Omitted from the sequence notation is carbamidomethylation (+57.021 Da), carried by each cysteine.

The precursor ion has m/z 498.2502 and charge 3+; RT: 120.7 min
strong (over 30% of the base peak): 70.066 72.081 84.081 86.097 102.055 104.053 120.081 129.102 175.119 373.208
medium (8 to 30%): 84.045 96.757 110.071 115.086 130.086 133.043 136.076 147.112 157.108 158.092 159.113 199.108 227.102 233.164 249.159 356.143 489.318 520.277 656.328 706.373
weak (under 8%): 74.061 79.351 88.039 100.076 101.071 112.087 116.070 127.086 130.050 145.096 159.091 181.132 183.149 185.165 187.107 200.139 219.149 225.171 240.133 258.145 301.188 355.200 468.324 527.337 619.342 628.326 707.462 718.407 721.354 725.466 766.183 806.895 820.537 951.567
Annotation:
147.112 → y1 +K
74.061 → y1^2
373.208 → y3 +PE
187.107 → y3^2
520.277 → y4 +F
619.342 → y5 +V
706.373 → y6 +S
200.139 → b2 +KA
301.188 → b3 +T
656.328 → b6 +PEE
129.102 → y1-H2O
130.086 → y1-NH3
258.145 → y2-H2O
355.200 → y3-H2O
628.326 → a6
199.108 → int. TP
227.102 → int. PE
356.143 → int. PEE
70.066 → imm P
72.081 → imm V
84.045 → imm E-H2O
84.081 → imm K-NH3
102.055 → imm E
104.053 → imm M
120.081 → imm F
Rank 1: KATPEEMSVFPEK [very strong]
Mods: none
Elemental formula: C66H105N15O22S
Monoisotopic mass: 1491.7279 Da
Matched intensity: 60%
Cleavages seen: 8 of 12
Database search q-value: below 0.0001
Measured neutral mass: 1491.729 Da
Stretches of unproven order: K1-A2, P4-E6, P11-E12

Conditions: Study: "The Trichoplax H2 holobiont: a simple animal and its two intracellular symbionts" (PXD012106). Source organism: Trichoplax sp. H2. The sample: material: whole animals. Proteins were subjected to digestion with trypsin. Instrument: Q Exactive (fragmentation by HCD).